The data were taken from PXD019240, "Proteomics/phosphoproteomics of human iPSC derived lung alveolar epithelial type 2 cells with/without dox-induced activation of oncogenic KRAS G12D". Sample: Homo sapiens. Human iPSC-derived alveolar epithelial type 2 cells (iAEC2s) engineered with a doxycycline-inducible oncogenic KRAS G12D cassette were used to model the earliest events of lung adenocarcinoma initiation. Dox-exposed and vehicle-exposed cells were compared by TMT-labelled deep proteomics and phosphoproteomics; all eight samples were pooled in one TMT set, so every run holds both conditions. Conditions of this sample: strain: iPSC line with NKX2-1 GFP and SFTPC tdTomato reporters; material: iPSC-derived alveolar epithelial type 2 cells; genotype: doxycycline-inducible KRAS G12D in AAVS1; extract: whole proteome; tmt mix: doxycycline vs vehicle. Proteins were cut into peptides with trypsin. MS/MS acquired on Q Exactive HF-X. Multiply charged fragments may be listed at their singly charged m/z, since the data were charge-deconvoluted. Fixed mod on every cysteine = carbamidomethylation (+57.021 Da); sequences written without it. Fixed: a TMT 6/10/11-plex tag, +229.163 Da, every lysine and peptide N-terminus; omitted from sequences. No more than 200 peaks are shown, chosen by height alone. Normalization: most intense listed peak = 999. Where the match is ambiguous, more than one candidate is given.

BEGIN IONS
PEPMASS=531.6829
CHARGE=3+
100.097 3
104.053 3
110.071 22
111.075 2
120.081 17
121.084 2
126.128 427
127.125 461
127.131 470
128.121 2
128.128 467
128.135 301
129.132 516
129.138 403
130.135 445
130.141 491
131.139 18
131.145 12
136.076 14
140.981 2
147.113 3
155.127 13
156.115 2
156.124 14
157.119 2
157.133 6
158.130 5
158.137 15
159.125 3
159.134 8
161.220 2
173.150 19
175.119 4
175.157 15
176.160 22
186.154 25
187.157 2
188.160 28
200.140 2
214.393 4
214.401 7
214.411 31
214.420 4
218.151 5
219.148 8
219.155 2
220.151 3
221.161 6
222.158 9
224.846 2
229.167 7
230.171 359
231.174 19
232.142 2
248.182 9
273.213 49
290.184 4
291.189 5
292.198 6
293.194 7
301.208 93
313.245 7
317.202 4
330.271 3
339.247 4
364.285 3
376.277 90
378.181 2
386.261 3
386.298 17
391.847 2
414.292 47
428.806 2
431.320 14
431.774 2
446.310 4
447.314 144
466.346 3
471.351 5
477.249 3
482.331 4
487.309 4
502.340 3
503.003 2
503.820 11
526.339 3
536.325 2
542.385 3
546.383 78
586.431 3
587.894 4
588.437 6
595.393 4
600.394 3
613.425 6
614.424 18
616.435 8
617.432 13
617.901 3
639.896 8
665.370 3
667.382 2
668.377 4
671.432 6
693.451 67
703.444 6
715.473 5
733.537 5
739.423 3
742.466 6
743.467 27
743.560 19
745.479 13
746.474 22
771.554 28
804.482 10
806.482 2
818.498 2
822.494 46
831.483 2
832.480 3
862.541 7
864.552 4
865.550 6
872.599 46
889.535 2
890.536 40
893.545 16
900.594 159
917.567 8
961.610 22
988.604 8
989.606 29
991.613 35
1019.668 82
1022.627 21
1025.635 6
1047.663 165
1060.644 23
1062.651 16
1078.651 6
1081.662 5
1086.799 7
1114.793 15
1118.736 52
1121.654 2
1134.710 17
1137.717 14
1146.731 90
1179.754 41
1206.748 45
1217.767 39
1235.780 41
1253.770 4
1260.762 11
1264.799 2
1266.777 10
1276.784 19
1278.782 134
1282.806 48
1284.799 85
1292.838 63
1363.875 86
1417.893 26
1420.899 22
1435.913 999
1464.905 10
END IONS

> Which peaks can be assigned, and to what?
reporter (129.132), reporter (130.141), reporter (127.131), reporter (128.128), reporter (127.125), reporter (130.135), reporter (126.128), reporter (129.138), tag ion (230.171), reporter (128.135), b(5) (1047.663), b(4) (900.594), y(2) (447.314), b(1) (301.208), y(1) (376.277), b(6) (1146.731), a(5) (1019.668), y(3) (546.383), y(4) (693.451), y(7) (1292.838), a(6) (1118.736), a(1) (273.213), b(2) (414.292), y(5) (822.494), a(4) (872.599), y(6) (1179.754), b(7) (1217.767), b(3) (771.554), tag ion 13C (231.174), a(3) (743.560), reporter (131.139), imm F (120.081), a(2) (386.298), reporter (131.145), y(5)-H2O (804.482), internal-LKE (600.394), imm F 13C (121.084)

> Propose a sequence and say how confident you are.
ALKEFVAK [confident, 99%]